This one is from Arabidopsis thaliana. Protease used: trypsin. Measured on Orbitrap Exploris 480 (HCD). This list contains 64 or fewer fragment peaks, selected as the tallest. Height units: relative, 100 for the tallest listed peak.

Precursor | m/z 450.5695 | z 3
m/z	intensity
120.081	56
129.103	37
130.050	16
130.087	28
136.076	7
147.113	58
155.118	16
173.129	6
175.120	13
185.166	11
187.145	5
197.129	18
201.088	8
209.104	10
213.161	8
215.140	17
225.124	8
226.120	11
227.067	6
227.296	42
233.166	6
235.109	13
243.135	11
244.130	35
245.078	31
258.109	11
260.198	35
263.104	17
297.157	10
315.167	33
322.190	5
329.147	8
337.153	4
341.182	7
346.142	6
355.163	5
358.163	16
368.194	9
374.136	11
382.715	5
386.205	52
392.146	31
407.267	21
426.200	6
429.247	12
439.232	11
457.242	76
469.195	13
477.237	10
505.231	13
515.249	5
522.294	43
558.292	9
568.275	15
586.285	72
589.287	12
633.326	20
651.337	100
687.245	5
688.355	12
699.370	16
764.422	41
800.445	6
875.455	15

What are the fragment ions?
147.11: y1 +K, 260.20: y2 +I, 407.27: y3 +F, 522.29: y4 +D, 651.34: y5 +E, 764.42: y6 +L, 382.72: y6^2+, 244.13: b2 +KD, 315.17: b3 +A, 386.21: b4 +A, 457.24: b5 +A, 586.29: b6 +E, 699.37: b7 +L, 129.10: y1-H2O, 130.09: y1-NH3, 633.33: y5-H2O, 875.46: y7-H2O, 226.12: b2-H2O, 297.16: b3-H2O, 368.19: b4-H2O, 439.23: b5-H2O, 568.28: b6-H2O, 341.18: b7-H2O^2+, 429.25: a5, 558.29: a6, 201.09: internal-AE, 215.14: internal-EL-CO, 225.12: internal-EL-H2O, 227.07: internal-ED-H2O, 235.11: internal-DF-CO, 243.14: internal-EL, 245.08: internal-ED, 258.11: internal-DAA, 263.10: internal-DF, 329.15: internal-DAAA, 358.16: internal-LED, 374.14: internal-EDF-H2O, 392.15: internal-EDF, 505.23: internal-LEDF, 120.08: immonium F

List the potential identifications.
KDAAAELEDFIK
Conf.: near certain, 99%

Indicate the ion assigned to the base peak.
The identity of the m/z 651.337 peak is y5: the last 5 residues (EDFIK), charge 1+.

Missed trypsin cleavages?
n = 1; after K1.

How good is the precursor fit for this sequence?
Taking 450.5698 as the calculated m/z, the error equals -0.6 ppm.